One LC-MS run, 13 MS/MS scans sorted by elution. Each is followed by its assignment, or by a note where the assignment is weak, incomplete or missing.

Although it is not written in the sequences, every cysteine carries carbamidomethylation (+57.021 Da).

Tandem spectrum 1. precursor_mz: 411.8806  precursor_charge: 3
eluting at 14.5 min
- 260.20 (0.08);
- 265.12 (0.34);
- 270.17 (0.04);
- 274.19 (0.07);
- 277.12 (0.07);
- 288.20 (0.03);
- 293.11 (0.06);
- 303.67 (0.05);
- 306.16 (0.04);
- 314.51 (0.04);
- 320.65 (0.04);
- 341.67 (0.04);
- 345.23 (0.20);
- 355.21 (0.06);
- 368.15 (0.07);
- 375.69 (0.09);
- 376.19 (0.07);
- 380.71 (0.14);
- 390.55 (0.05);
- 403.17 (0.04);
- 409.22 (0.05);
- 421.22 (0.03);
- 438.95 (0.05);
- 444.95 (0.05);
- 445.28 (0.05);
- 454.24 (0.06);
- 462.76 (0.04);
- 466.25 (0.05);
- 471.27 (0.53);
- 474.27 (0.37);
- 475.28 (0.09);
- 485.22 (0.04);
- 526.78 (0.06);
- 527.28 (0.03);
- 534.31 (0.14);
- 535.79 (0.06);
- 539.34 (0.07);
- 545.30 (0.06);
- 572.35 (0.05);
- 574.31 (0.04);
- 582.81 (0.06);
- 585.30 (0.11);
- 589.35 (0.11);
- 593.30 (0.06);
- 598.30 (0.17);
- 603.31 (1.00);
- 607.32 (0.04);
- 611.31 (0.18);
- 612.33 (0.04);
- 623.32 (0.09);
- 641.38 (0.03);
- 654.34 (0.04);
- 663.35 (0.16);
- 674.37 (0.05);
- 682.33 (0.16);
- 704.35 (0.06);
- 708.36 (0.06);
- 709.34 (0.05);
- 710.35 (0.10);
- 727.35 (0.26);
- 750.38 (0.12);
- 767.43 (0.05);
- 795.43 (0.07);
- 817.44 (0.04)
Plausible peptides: unassigned

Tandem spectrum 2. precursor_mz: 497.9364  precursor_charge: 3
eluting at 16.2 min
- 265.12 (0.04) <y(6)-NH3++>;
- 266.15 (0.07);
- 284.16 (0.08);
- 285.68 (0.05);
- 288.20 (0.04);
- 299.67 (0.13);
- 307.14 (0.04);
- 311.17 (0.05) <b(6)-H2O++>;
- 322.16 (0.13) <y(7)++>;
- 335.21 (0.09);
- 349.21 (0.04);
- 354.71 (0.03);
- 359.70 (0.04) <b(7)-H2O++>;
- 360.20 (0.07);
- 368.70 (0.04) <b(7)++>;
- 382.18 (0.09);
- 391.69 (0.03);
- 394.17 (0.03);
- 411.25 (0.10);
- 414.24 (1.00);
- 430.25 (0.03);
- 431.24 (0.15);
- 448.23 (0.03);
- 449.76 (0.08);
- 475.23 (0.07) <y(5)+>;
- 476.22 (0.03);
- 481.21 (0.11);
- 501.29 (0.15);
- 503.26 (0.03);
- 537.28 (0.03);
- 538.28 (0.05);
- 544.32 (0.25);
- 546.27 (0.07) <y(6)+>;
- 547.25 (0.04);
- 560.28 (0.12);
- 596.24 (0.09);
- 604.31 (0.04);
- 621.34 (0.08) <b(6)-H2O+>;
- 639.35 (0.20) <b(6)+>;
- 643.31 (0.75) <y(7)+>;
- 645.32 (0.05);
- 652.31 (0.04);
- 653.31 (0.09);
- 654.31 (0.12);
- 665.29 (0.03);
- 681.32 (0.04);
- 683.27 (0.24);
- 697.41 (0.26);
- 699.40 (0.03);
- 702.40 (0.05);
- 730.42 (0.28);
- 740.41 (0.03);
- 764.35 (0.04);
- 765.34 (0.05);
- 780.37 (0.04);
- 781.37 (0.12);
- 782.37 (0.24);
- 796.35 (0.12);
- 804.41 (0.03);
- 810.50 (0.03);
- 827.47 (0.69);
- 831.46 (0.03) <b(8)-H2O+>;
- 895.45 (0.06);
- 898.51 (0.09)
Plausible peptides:
- EKPGINPLPAGADGR (65%)
- anything else (35%)

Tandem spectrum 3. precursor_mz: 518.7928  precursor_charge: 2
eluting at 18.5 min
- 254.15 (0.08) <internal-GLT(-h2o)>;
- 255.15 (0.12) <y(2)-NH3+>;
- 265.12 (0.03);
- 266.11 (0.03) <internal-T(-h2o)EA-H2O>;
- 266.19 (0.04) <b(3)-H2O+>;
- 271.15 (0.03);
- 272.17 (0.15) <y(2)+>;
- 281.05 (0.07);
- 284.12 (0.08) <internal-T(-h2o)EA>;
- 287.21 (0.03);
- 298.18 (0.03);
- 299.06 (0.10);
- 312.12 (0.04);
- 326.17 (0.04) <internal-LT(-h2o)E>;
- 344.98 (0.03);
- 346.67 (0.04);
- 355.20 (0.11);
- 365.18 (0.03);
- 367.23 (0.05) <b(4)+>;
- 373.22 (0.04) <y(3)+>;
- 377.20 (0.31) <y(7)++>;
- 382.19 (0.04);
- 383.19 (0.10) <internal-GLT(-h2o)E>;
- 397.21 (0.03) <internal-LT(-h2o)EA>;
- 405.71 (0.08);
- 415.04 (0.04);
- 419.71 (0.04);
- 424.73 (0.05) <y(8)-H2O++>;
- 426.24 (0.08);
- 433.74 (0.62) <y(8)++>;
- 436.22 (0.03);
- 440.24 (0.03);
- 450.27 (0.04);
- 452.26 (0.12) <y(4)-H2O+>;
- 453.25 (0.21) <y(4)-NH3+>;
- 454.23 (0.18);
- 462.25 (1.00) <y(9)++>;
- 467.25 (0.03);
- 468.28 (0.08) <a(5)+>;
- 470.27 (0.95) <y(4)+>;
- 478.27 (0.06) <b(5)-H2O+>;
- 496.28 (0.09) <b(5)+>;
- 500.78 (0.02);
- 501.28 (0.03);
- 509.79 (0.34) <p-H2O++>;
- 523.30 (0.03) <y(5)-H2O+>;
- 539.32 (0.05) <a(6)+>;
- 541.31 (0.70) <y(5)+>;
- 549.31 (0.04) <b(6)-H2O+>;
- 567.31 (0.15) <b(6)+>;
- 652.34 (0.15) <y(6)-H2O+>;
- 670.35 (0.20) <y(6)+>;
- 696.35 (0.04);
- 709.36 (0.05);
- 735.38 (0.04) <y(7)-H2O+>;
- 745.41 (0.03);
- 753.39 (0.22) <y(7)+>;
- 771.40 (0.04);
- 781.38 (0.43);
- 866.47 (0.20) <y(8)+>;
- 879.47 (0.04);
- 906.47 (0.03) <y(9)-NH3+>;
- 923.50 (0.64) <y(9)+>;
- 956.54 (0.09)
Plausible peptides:
- LGLT(-h2o)EAPTPR (85%)
- anything else (15%)
Error: -0.2 ppm
Bonds covered: 8 of 9
From protein: Propionyl-CoA carboxylase, alpha subunit (pccA, Q1DDA2)

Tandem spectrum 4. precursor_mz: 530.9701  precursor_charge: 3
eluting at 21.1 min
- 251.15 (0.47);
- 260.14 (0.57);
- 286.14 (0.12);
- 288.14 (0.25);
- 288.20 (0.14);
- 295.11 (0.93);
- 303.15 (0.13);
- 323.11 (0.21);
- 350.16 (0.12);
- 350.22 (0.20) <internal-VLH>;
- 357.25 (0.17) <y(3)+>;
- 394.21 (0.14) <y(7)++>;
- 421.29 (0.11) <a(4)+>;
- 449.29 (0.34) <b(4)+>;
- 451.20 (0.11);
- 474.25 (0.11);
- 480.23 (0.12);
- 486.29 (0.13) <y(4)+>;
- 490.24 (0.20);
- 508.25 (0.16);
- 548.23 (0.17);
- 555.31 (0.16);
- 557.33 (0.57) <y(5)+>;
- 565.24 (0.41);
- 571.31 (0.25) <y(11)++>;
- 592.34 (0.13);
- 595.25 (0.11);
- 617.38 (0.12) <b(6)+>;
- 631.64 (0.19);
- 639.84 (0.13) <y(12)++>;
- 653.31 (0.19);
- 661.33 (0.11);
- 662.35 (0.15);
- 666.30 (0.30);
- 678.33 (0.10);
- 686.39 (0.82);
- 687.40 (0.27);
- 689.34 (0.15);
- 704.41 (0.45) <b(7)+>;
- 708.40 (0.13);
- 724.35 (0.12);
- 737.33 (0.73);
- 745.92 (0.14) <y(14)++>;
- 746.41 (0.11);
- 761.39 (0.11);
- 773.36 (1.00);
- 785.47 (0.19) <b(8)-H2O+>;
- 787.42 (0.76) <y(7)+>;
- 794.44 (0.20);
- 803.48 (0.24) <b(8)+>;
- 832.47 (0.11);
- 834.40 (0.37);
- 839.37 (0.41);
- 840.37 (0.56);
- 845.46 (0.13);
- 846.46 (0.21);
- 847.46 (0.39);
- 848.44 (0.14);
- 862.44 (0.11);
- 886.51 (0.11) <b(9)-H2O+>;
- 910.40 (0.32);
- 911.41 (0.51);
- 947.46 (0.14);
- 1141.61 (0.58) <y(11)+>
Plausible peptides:
- VVLHPASVTEAELPK at M+1 (99%)
Bonds covered: 9 of 14
From protein: Acetyltransferase, GNAT family (MXAN_4576, Q1D3M9)

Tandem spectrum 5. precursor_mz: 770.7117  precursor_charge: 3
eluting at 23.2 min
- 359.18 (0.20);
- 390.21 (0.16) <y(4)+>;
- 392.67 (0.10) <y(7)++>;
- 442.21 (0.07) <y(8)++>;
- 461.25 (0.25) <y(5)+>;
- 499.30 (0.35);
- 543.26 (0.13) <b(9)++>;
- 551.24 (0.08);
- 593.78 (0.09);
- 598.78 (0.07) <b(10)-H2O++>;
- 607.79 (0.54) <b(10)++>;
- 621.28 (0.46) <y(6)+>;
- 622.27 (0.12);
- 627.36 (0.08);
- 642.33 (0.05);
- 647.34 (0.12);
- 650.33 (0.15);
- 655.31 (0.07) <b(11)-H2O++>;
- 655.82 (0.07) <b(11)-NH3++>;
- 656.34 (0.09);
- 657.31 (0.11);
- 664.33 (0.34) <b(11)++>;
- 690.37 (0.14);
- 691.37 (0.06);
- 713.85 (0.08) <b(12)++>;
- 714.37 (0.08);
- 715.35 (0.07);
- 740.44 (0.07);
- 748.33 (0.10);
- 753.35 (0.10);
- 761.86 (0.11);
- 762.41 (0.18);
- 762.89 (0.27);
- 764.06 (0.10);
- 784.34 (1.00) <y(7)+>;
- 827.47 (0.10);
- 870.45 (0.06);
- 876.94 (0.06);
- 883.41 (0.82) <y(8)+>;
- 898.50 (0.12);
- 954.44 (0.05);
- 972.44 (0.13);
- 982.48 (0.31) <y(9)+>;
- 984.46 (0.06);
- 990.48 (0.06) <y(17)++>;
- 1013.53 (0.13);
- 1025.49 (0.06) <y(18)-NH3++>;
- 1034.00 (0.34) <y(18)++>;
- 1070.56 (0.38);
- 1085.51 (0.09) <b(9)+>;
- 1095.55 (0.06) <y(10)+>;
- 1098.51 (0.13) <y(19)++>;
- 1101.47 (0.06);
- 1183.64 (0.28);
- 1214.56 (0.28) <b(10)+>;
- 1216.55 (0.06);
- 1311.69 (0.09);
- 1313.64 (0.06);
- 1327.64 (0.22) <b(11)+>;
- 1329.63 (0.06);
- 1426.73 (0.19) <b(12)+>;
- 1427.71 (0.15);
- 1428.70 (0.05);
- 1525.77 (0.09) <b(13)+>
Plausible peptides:
- IESQVQRDEELVVYCAGGTR at M+1 (99%)
Bonds covered: 11 of 19
From protein: Molybdopterin-synthase adenylyltransferase (MXAN_2588, Q1D966)

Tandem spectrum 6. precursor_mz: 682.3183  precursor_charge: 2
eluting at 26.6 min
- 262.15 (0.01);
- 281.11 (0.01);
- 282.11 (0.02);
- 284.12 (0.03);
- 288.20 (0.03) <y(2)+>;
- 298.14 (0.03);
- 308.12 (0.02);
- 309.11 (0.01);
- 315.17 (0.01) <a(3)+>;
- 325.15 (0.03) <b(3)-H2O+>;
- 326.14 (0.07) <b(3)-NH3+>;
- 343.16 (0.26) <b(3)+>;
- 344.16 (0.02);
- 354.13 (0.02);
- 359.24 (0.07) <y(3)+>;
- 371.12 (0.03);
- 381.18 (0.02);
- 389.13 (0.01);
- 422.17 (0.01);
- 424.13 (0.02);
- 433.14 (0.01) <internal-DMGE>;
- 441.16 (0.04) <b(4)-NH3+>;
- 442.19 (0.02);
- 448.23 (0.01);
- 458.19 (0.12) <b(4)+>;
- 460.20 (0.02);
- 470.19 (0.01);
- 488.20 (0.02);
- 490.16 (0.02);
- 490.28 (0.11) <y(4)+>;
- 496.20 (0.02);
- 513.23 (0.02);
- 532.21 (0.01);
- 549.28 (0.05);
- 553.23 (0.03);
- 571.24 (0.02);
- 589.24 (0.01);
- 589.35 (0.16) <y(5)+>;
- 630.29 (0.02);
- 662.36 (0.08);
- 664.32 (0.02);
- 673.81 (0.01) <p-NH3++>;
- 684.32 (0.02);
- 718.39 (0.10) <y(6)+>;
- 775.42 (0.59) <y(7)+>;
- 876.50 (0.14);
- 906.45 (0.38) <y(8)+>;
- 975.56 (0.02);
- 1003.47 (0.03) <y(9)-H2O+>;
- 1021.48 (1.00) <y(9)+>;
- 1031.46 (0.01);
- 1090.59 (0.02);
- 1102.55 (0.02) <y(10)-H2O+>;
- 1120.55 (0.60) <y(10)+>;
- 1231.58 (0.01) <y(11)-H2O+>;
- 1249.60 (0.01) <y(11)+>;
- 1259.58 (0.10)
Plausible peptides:
- NEVDMGEVMALR (99%)
Error: -3.8 ppm
Bonds covered: 10 of 11
From protein: Dihydrolipoyllysine-residue succinyltransferase component of 2-oxoglutarate dehydrogenase complex (sucB, Q1CZK2)

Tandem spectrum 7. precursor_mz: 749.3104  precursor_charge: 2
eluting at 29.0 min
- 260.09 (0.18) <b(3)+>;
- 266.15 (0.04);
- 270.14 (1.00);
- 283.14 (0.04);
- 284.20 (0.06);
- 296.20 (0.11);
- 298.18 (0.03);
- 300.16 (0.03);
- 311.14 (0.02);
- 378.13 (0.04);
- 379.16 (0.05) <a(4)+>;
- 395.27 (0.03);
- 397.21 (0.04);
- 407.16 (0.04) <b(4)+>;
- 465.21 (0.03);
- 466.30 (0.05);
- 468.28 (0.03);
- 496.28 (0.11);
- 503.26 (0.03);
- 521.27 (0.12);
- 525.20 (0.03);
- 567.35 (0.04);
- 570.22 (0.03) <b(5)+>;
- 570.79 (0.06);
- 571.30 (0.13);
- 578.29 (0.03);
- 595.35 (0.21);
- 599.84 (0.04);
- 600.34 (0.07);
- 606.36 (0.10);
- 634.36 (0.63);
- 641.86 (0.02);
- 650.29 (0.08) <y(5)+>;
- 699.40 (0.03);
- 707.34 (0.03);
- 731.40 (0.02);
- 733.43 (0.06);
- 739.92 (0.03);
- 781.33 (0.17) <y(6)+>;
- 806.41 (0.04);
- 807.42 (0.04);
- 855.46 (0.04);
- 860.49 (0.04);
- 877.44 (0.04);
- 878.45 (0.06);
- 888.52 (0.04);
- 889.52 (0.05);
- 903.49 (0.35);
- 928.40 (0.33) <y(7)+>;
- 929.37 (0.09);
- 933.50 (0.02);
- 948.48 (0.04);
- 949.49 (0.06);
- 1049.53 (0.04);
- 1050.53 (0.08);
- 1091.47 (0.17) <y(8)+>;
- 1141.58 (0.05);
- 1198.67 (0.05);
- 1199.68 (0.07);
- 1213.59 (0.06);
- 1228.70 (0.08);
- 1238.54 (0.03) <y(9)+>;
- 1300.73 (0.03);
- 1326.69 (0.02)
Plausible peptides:
- SGDFYFMEMNTR (85%)
- anything else (15%)
Error: -0.1 ppm
Bonds covered: 5 of 11
From protein: Acetyl-CoA carboxylase, biotin carboxylase (accC, Q1DG58)

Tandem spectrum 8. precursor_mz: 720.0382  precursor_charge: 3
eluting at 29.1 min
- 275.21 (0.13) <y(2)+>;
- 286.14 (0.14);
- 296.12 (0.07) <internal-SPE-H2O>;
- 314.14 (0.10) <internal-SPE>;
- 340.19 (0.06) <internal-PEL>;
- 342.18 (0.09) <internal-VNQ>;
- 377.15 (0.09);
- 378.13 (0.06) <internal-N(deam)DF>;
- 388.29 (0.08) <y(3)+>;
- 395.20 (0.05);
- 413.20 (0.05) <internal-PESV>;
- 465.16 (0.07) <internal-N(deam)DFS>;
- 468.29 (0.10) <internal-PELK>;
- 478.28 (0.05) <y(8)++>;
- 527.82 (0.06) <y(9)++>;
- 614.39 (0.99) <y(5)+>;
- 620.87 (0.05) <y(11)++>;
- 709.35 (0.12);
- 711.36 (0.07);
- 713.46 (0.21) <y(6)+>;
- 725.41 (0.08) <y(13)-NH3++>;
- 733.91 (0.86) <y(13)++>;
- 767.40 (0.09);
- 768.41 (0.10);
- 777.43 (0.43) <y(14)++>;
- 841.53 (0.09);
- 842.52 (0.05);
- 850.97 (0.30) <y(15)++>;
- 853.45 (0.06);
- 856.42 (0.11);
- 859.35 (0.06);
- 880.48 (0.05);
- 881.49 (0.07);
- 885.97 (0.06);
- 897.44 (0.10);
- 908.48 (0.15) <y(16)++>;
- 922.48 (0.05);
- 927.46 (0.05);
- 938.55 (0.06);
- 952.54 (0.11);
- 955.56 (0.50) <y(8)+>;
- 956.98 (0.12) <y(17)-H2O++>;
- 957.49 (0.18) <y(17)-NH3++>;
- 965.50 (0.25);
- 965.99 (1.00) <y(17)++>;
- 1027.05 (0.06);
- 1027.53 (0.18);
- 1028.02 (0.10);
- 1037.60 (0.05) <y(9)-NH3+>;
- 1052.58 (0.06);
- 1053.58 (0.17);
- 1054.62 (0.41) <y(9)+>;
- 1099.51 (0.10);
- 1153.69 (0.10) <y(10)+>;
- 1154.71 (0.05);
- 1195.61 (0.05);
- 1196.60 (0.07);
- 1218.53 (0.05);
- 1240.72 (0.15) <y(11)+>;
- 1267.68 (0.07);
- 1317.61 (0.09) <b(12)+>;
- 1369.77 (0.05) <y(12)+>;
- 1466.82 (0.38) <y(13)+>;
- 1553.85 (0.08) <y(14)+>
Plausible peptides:
- NLN(deam)DFSPESVVNQVPELKK (75%)
- N(deam)LNDFSPESVVNQVPELKK (20%)
From protein: Type VI secretion system-associated protein (MXAN_4807, Q1D305)

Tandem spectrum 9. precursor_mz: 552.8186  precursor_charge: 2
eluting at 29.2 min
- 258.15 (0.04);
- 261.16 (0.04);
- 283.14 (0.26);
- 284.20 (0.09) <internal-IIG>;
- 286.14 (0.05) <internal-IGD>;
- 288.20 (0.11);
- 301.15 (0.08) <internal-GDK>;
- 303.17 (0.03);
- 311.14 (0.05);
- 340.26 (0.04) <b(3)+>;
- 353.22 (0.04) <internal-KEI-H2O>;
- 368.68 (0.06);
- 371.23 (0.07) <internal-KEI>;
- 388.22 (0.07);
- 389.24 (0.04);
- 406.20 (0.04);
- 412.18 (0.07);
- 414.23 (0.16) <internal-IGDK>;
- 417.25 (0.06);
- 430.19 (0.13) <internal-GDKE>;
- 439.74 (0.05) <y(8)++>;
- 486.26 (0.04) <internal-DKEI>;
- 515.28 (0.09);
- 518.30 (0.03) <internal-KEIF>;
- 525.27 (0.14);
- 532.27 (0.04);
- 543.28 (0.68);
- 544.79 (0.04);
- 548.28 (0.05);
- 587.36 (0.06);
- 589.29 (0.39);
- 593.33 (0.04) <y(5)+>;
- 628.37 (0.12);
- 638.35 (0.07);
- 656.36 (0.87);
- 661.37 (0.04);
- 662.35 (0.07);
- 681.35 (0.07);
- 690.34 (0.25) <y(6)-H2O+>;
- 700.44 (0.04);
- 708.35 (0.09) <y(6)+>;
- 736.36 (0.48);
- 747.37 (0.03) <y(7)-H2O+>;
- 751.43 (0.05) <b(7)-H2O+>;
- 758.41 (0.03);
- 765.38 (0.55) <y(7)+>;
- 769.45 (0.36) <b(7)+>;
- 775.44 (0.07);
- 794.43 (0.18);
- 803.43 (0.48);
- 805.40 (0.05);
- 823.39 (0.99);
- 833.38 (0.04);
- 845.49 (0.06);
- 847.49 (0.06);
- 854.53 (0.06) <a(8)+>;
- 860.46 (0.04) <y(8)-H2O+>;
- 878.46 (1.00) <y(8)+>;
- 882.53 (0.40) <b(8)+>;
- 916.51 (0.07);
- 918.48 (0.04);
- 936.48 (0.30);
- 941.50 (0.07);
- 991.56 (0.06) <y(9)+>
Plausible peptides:
- LIIGDKEIFG (99%)
Error: -0.0 ppm
Bonds covered: 7 of 9
From protein: Bifunctional ligase/repressor BirA (birA, P06709)

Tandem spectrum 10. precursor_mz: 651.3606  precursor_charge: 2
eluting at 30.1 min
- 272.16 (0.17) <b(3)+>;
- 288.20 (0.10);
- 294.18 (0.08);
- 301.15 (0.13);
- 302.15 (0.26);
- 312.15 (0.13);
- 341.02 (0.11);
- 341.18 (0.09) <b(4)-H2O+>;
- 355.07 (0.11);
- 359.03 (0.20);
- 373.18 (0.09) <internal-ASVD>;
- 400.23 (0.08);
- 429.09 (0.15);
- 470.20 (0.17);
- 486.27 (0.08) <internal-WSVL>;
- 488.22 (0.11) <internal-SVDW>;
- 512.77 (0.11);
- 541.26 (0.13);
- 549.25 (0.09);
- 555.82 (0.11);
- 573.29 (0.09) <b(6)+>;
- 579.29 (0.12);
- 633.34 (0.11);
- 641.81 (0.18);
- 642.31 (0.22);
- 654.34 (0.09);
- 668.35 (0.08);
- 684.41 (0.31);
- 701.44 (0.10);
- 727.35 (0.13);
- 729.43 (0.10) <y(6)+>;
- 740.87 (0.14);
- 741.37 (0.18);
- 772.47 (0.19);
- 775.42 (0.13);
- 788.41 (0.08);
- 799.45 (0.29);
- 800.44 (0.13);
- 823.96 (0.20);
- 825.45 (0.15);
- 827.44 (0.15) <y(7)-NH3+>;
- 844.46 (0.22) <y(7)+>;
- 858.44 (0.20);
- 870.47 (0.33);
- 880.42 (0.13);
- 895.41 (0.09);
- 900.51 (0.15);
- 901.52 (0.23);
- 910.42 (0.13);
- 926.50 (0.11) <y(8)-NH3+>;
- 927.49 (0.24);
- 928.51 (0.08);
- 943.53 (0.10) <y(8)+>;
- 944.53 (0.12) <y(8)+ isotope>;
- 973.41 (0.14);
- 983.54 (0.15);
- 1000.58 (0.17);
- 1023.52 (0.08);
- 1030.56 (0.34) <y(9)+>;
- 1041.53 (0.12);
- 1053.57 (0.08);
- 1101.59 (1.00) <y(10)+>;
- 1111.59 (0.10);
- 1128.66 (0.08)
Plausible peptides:
- TVASVDWSVLKP (85%)
- anything else (15%)
Error: +3.0 ppm
Bonds covered: 5 of 11
From protein: Polyketide synthase type I (MXAN_4529, Q1D3S6)

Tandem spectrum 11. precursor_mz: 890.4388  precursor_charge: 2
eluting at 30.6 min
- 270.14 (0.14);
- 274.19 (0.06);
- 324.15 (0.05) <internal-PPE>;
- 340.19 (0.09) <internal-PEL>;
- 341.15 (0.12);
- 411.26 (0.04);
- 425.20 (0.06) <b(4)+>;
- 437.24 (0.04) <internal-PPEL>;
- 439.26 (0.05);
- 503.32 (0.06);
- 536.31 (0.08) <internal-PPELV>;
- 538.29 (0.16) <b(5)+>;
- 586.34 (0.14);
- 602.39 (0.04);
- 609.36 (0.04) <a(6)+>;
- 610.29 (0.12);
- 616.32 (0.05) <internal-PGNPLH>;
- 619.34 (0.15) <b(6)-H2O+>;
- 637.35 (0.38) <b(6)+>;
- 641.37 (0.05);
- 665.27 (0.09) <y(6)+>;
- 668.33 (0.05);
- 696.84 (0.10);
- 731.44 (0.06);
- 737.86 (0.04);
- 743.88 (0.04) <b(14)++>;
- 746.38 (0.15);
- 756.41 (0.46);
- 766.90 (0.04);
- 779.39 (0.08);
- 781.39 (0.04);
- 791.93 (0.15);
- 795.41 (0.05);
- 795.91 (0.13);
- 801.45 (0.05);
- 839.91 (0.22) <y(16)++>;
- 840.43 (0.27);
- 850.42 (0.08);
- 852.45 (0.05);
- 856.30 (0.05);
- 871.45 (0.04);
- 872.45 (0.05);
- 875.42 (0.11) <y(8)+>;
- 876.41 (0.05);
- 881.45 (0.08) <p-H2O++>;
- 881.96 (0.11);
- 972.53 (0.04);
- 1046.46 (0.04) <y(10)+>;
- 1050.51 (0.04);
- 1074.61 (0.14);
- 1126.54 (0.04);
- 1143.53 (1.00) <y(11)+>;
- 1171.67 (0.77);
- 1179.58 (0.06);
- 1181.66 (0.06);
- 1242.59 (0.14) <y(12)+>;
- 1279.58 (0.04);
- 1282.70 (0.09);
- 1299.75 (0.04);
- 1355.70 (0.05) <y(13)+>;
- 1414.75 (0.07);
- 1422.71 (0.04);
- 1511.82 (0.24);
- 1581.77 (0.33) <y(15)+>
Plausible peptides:
- TPPELVPGNPLHYASGM (99%)
Error: -1.7 ppm
Bonds covered: 9 of 16
From protein: Molybdopterin oxidoreductase, iron-sulfur binding subunit (MXAN_6079, Q1CZF9)

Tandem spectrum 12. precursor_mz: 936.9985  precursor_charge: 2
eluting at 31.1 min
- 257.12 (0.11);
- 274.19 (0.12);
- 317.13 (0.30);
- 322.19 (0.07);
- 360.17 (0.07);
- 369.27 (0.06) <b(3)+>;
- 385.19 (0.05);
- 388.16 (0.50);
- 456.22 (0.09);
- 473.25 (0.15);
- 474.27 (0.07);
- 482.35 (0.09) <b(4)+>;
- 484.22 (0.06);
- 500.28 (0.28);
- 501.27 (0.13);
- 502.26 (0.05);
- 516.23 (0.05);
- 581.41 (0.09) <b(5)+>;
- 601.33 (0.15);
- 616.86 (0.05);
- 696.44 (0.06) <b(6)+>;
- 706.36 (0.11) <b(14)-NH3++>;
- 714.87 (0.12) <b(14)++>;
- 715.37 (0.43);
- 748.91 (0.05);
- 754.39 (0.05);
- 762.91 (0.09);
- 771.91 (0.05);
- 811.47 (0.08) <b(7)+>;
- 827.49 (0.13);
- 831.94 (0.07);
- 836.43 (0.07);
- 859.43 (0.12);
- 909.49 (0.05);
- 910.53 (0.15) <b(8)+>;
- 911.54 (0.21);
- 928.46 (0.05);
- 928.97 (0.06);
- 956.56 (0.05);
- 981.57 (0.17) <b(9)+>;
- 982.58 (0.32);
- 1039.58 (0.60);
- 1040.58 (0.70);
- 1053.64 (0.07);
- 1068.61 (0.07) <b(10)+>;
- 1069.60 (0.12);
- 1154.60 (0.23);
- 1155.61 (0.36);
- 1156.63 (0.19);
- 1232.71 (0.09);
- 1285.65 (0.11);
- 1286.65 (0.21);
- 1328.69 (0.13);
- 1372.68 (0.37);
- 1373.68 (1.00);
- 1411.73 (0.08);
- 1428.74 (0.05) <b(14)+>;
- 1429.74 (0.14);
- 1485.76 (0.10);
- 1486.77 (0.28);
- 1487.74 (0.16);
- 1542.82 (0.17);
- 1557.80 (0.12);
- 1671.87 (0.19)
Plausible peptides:
- RVLIVDDVASSGDTLELA (90%)
Error: -0.8 ppm
Bonds covered: 9 of 17
From protein: Phosphoribosyl transferase domain protein (MXAN_1075, Q1DDD8)

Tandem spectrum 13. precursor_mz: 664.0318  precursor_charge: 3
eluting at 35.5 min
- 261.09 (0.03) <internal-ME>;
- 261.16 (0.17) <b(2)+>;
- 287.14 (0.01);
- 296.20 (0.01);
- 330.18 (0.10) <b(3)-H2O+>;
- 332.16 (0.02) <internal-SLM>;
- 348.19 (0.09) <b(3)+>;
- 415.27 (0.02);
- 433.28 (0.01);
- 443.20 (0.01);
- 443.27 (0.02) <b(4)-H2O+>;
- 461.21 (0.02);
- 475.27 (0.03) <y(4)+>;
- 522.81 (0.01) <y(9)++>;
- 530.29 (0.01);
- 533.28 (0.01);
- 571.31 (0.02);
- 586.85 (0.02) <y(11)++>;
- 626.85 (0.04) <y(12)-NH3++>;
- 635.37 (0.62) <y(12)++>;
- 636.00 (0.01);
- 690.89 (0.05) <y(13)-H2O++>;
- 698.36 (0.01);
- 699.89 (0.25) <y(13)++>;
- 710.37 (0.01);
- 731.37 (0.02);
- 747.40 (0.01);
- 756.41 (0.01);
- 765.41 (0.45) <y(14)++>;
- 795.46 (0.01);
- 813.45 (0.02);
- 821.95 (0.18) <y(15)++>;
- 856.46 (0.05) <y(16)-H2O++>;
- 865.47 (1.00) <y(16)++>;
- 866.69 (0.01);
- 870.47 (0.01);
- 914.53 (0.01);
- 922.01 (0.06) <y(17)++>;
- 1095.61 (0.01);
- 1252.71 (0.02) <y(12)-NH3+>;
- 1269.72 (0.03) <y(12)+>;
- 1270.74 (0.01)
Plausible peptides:
- FLSLMEPGALTLIESGRR (99%)
Error: +0.9 ppm
Bonds covered: 9 of 17
From protein: ATP synthase epsilon chain (atpC, Q1CX38)

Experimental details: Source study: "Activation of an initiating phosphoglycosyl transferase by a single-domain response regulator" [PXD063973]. Taxonomy: Myxococcus xanthus DK 1622. The study asks how the phosphorylated single-domain response regulator EpsW activates exopolysaccharide biosynthesis in Myxococcus xanthus. It compares whole-cell proteomes of an epsW deletion mutant and wild type, and uses MiniTurbo proximity labelling (mTurbo-EpsW versus an sfGFP-mTurbo control) in wild type, difE and difD difG mutant backgrounds to find EpsW interaction partners. Conditions of this sample: strain: DK1622 background; material: cells. Peptides were produced with trypsin as the protease. The instrument was Orbitrap Exploris 480, and the fragmentation method was HCD.